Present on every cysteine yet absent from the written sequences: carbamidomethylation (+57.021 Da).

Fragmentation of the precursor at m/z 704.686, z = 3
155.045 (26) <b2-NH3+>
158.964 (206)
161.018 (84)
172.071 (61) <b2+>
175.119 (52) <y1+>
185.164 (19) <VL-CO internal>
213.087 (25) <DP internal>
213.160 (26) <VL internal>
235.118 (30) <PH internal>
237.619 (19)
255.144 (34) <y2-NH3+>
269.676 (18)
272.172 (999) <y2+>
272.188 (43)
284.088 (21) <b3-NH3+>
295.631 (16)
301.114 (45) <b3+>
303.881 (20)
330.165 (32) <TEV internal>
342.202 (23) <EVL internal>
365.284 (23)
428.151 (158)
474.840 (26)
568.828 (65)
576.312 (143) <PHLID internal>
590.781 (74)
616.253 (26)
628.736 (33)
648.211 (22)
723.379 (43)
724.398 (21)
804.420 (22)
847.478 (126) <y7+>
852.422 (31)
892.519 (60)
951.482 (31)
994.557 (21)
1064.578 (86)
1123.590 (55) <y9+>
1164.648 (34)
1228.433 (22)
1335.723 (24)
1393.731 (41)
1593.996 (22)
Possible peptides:
1. GNEM(+15.99)TEVLVEFPHLIDPR, 0.90
Share of listed intensity explained: 57%
Bonds covered: 6 of 17
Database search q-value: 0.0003
Protein: A-type ATP synthase subunit A (atpA, A0A060HN08)
Residues: 266-283
Precursor neutral mass: 2111.036 Da
Residues the ladder does not order: G1-N2, M4-V9, E10-F11, P12-D16

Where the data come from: Origin (species): Nitrososphaera viennensis EN76. Sample details: strain: EN76; material: membrane fraction; medium: freshwater medium with ammonium chloride and pyruvate; setting: continuous bioreactor culture; extract: n-dodecyl-beta-D-maltoside solubilised membrane proteins, gel bands. The digestion used trypsin. Measured on Q Exactive HF. Fragments with a clear isotope pattern were recalculated as singly charged ions.